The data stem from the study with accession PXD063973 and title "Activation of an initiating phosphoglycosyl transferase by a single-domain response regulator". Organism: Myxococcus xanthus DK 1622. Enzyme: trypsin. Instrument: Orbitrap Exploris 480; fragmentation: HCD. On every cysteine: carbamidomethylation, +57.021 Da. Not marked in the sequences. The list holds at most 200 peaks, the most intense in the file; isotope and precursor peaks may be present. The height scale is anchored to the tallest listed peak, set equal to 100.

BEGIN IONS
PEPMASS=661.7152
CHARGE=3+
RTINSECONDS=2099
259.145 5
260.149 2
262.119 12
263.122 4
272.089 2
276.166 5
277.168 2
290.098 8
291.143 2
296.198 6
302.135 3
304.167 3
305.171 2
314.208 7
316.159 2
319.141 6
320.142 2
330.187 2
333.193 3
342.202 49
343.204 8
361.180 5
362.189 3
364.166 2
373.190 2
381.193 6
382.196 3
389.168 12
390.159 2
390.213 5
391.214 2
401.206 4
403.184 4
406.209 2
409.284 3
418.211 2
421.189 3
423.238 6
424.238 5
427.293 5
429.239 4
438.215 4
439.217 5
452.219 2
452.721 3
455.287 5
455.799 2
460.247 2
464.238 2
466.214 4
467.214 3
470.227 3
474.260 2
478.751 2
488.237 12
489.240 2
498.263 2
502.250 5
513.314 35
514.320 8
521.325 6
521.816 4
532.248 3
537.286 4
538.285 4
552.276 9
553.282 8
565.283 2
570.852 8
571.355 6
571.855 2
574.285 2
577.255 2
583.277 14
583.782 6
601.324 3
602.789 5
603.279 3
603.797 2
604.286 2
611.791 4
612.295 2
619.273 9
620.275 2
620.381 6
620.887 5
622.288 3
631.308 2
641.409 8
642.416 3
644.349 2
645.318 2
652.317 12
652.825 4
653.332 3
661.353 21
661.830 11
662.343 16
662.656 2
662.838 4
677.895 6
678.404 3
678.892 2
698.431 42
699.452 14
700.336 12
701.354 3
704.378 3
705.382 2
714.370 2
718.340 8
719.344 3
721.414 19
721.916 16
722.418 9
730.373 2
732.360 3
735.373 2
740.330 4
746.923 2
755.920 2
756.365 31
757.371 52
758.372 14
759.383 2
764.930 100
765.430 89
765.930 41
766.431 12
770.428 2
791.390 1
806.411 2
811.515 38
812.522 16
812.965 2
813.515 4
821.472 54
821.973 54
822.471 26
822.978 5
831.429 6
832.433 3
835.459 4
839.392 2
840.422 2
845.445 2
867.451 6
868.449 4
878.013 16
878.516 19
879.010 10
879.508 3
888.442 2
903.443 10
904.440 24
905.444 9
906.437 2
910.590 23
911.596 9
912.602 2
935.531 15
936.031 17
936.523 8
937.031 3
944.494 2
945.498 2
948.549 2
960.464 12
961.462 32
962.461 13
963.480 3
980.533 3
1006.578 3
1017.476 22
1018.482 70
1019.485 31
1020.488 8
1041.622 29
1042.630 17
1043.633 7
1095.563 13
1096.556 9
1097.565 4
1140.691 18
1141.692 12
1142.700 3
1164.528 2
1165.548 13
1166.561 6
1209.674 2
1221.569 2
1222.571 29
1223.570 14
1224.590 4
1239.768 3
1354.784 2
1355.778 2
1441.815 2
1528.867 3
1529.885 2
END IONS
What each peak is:
m/z 513.31: y(4)
m/z 641.41: y(5)
m/z 698.43: y(6)
m/z 811.52: y(7)
m/z 910.59: y(8)
m/z 455.80: y(8)^2
m/z 1041.62: y(9)
m/z 1140.69: y(10)
m/z 570.85: y(10)^2
m/z 1239.77: y(11)
m/z 620.38: y(11)^2
m/z 1354.78: y(12)
m/z 677.90: y(12)^2
m/z 1441.82: y(13)
m/z 721.41: y(13)^2
m/z 1528.87: y(14)
m/z 764.93: y(14)^2
m/z 821.47: y(15)^2
m/z 878.01: y(16)^2
m/z 935.53: y(17)^2
m/z 342.20: b(3)
m/z 455.29: b(4)
m/z 755.92: y(14)-18^2
m/z 812.97: y(15)-17^2
m/z 314.21: a(3)
m/z 427.29: a(4)
m/z 272.09: internal SSD-18
m/z 290.10: internal SSD
m/z 302.14: internal SDV
m/z 330.19: internal VVM
m/z 389.17: internal SSDV
m/z 401.21: internal SDVV
m/z 403.18: internal ISSD
m/z 343.20: b(3) 13C
m/z 514.32: y(4) 13C
m/z 571.36: y(10)^2 13C
m/z 571.86: y(10)^2 13C2
m/z 620.89: y(11)^2 13C
m/z 642.42: y(5) 13C
m/z 721.92: y(13)^2 13C
m/z 722.42: y(13)^2 13C2
m/z 765.43: y(14)^2 13C
m/z 765.93: y(14)^2 13C2
m/z 766.43: y(14)^2 13C3
m/z 812.52: y(7) 13C
m/z 821.97: y(15)^2 13C
m/z 822.47: y(15)^2 13C2
m/z 822.98: y(15)^2 13C3
m/z 878.52: y(16)^2 13C
m/z 879.01: y(16)^2 13C2
m/z 879.51: y(16)^2 13C3
m/z 911.60: y(8) 13C
m/z 912.60: y(8) 13C2
m/z 936.03: y(17)^2 13C
m/z 1042.63: y(9) 13C
m/z 1043.63: y(9) 13C2
m/z 1141.69: y(10) 13C
m/z 1142.70: y(10) 13C2
m/z 1355.78: y(12) 13C
Best candidate: LDIISSDVVMVLGKPQIR
Confidence in the match: 99%
Close rivals: none
Elemental formula: C88H155N23O26S
Mass error: +0.2 ppm
Matched intensity: 51%
Bonds covered: 14 of 17
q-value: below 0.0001
Precursor neutral mass: 1982.124 Da
Stretches of unproven order: P15-R18
Further peaks fit a co-eluting peptide: VGFGGFGFEFTR, charge 2, m/z 660.82; its peaks: y(2) 276.17, b(3) 304.17, b(5) 418.21, y(3) 423.24, y(4) 552.28, y(6) 756.37, y(8) 960.46, y(9) 1017.48, y(11) 1221.57